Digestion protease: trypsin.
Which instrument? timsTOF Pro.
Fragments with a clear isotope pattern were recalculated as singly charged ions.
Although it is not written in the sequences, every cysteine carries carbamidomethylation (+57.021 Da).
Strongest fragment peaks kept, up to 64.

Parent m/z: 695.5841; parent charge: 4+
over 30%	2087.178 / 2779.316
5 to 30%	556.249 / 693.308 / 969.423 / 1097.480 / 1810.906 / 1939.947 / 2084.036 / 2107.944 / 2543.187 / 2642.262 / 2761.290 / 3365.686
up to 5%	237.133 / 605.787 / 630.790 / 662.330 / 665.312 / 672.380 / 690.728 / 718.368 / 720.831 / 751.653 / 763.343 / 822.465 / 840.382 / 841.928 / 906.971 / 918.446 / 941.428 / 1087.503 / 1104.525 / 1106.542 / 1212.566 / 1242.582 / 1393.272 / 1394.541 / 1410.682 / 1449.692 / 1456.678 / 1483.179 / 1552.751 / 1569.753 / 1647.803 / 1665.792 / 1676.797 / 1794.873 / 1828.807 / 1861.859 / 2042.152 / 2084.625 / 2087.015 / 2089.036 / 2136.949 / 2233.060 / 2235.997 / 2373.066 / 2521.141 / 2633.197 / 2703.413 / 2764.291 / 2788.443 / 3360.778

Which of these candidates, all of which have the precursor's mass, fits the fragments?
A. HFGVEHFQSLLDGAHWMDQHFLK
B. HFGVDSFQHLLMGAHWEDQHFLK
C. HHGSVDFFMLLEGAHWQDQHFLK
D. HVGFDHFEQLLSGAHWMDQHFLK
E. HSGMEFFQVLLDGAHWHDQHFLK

Best fit: D

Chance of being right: 99%
What each peak is: 672.380: y5, 918.446: y7, 1104.525: y8, 1456.678: y12, 1569.753: y13, 841.928: y14^2+, 1810.906: y15, 1939.947: y16, 2087.015: y17, 2543.187: y21, 2642.262: y22, 237.133: b2, 556.249: b5, 693.308: b6, 840.382: b7, 969.423: b8, 1097.480: b9, 605.787: b10^2+, 662.330: b11^2+, 1410.682: b12, 1861.859: b16, 2107.944: b18, 2235.997: b19, 2373.066: b20, 2633.197: b22, 1087.503: y8-NH3, 1552.751: y13-NH3, 1449.692: b13-H2O, 665.312: a6, 941.428: a8, 2779.316: precursor